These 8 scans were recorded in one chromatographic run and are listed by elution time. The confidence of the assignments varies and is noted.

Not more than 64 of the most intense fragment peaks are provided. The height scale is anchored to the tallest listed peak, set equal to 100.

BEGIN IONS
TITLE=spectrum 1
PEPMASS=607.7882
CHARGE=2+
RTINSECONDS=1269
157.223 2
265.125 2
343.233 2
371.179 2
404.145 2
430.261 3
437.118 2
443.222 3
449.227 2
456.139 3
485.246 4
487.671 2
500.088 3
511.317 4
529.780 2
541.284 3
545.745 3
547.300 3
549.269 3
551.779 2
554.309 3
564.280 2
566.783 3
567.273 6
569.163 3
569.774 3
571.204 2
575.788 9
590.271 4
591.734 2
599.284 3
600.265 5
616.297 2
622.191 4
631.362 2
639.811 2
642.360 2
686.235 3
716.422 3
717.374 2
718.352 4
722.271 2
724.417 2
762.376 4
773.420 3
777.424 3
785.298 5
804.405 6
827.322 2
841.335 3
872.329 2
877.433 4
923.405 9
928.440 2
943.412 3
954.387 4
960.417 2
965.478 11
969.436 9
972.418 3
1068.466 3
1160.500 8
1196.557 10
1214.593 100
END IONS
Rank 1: no peptide assigned

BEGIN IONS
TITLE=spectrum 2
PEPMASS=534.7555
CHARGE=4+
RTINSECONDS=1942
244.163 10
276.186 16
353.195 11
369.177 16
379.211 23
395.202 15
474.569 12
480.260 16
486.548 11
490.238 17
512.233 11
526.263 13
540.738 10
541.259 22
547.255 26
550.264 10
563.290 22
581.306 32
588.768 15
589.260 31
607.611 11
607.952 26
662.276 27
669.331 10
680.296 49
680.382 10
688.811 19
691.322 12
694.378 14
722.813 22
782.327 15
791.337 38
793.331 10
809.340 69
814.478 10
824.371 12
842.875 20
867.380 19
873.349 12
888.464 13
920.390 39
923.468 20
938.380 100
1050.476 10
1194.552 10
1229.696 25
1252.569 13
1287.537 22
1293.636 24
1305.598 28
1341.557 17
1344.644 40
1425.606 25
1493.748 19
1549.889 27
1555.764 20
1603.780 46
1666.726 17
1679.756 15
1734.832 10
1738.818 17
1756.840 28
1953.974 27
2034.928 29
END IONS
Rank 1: TTIHQLTM[+15.9949]QKEEDT[-18.0106]SGYR
P(correct): 40%
Other contenders: TTIHQLTM[+15.9949]QKEEDTS[-18.0106]GYR (confidence 35%); TTIHQLTM[+15.9949]QKEED[-18.0106]TSGYR (confidence 15%)
Too few site-determining ions to place the modification firmly.
Assigned peaks (top candidate): 395.202 y3, 547.255 y5-H2O, 563.290 b5-H2O, 581.306 b5, 588.768 y10-H2O²⁺, 589.260 y10-NH3²⁺, 607.611 y15³⁺, 662.276 y11-H2O²⁺, 680.296 y6, 694.378 b6, 791.337 y7-H2O, 809.340 y7, 920.390 y8-H2O, 938.380 y8, 1194.552 y10, 1341.557 y11, 1425.606 y12-NH3, 1666.726 y14-NH3, 1734.832 b16-CH4SO, 2034.928 y17

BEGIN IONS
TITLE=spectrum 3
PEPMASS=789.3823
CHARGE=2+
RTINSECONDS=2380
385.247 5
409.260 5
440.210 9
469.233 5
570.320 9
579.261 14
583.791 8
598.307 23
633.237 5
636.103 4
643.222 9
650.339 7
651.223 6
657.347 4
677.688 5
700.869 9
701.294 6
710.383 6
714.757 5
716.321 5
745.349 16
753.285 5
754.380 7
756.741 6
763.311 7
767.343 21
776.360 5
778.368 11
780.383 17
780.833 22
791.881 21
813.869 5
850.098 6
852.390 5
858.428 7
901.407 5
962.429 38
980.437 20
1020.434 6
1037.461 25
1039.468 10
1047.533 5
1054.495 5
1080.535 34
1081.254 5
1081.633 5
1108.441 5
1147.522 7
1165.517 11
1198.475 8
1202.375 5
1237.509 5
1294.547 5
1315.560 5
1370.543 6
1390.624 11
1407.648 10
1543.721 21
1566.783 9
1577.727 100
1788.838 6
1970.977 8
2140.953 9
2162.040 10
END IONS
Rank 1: GILEQGW[+15.9949]QADSTTR
P(correct): 40%
Other contenders: anything else (confidence 60%)
Assigned peaks: 778.368 y7, 780.383 precursor-H2O²⁺, 962.429 y8-H2O, 980.437 y8, 1020.434 y9-NH3, 1037.461 y9, 1147.522 y10-H2O, 1165.517 y10, 1294.547 y11, 1390.624 y12-NH3, 1407.648 y12

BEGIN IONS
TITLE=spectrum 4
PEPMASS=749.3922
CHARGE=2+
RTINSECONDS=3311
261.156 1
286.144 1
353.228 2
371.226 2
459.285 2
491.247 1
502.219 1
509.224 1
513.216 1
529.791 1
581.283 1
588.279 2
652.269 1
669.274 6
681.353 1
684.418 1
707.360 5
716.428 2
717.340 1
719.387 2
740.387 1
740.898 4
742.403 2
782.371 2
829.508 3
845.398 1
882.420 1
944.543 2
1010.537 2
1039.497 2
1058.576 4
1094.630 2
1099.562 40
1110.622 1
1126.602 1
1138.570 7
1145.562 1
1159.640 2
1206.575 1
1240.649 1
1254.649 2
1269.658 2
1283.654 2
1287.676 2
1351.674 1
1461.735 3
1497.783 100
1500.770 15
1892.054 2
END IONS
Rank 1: [-18.0106]-EVQTNDLKEVVNK
P(correct): 70%
Other contenders: anything else (confidence 30%)
Assigned peaks: 261.156 y2, 459.285 y4, 529.791 y9²⁺, 652.269 b6-NH3, 669.274 b6, 716.428 y6, 740.387 precursor-H2O²⁺, 740.898 precursor-NH3²⁺, 782.371 b7, 829.508 y7, 944.543 y8, 1039.497 b9, 1058.576 y9, 1138.570 b10, 1159.640 y10, 1269.658 y11-H2O, 1287.676 y11, 1351.674 b12, 1497.783 precursor

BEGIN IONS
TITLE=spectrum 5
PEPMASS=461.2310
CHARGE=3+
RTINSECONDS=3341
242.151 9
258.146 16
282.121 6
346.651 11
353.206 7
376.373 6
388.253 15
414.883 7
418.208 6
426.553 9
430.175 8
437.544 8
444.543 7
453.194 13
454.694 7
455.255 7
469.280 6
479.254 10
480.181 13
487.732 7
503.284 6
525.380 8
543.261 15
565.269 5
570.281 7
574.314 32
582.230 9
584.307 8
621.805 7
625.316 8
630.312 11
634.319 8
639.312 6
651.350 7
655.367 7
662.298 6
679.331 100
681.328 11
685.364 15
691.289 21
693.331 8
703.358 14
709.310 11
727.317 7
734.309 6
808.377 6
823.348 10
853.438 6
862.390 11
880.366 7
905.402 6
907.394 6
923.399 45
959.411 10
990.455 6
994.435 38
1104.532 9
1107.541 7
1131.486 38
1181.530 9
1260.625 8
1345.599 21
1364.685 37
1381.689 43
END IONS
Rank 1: NKLEGLEDALQK plus an aluminium ion in place of three protons (+23.958 Da), site not determined
P(correct): 90%
Assigned peaks: 258.146 y2-NH3, 388.253 y3, 453.194 b8-H2O²⁺, 570.281 y10²⁺, 574.314 y5, 625.316 y11-H2O²⁺, 634.319 y11²⁺, 655.367 b6, 709.310 y6-H2O, 727.317 y6, 808.377 b7, 905.402 b8-H2O, 923.399 b8, 994.435 b9, 1107.541 b10, 1381.689 precursor

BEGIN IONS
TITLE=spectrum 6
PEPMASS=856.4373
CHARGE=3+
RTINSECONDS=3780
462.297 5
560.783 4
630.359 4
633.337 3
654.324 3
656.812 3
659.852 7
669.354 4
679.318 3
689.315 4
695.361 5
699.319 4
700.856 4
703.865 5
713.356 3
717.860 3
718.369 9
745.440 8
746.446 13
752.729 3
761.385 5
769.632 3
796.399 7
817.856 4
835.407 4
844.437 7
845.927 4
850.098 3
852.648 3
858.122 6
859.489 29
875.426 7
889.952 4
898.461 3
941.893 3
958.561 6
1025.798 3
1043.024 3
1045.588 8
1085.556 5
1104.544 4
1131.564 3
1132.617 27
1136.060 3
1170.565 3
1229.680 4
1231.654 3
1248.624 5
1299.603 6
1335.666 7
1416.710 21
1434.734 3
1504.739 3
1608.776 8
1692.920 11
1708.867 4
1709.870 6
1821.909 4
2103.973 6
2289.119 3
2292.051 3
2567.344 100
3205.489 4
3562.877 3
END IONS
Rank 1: GKTPVFQSSQTSSVSSVNPSVTTIK at M+1
P(correct): 90%
Modified residues: none
Elemental formula: C110H184N30O40
Order not fixed by the main ion series: G1-F6, Q7-S12, P19-V21, T22-K25
Assigned peaks: 462.297 y4, 630.359 b6, 659.852 y13²⁺, 717.860 b14²⁺, 745.440 y7, 746.446 y7 iso1, 761.385 b15²⁺, 796.399 b16-NH3²⁺, 845.927 b17-NH3²⁺, 850.098 precursor-H2O³⁺, 859.489 y8, 958.561 y9, 1045.588 y10, 1131.564 y22-H2O²⁺, 1132.617 y11, 1248.624 b12, 1335.666 b13, 1416.710 b14-H2O, 1434.734 b14, 1504.739 b15-NH3, 1608.776 b16, 1821.909 b18, 2289.119 b23-H2O

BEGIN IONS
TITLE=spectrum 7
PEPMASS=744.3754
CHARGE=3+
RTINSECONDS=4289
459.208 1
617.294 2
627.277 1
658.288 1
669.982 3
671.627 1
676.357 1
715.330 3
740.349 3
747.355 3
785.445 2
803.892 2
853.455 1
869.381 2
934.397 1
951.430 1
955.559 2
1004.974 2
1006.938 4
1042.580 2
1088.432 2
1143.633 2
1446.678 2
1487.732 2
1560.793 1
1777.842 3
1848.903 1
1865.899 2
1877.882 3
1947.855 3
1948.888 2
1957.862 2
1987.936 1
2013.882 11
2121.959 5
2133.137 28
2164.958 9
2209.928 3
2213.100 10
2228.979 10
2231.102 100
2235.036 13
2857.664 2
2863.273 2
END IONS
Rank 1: RQVS[+79.9663]ASELHTSGILGPETLR
P(correct): 45%
Other contenders: RQVSAS[+79.9663]ELHTSGILGPETLR (confidence 40%); anything else (confidence 15%)
Too few site-determining ions to place the modification firmly.
Assigned peaks (top candidate): 658.288 b12-H2O²⁺, 715.330 b13-NH3²⁺, 785.445 y7, 853.455 b8-H3PO4, 934.397 b8-NH3, 951.430 b8, 955.559 y9, 1042.580 y10, 1143.633 y11, 1446.678 b13, 2231.102 precursor

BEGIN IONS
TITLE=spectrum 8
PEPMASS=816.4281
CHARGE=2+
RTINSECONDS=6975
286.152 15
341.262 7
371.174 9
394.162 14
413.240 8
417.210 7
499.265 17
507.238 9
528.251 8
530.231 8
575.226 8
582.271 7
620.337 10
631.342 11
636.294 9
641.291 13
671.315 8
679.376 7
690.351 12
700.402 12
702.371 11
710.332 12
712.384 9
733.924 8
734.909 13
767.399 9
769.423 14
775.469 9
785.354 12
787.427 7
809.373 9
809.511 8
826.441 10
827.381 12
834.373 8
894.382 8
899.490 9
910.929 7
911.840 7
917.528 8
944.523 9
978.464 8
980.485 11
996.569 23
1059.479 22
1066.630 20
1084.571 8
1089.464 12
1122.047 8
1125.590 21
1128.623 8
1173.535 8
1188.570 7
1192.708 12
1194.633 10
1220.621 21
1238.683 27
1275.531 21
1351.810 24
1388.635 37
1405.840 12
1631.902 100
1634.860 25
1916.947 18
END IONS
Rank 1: VKLPTDTLQELLDM[+15.9949]
P(correct): 40%
Other contenders: anything else (confidence 60%)
Assigned peaks: 394.162 y3, 636.294 y5, 978.464 y8, 996.569 b9, 1238.683 b11, 1351.810 b12

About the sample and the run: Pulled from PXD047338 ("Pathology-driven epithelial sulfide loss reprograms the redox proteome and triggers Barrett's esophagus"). This sample is of Homo sapiens origin. The sample: material: esophageal biopsy. Cleaved with trypsin. MS/MS acquired on timsTOF Pro 2.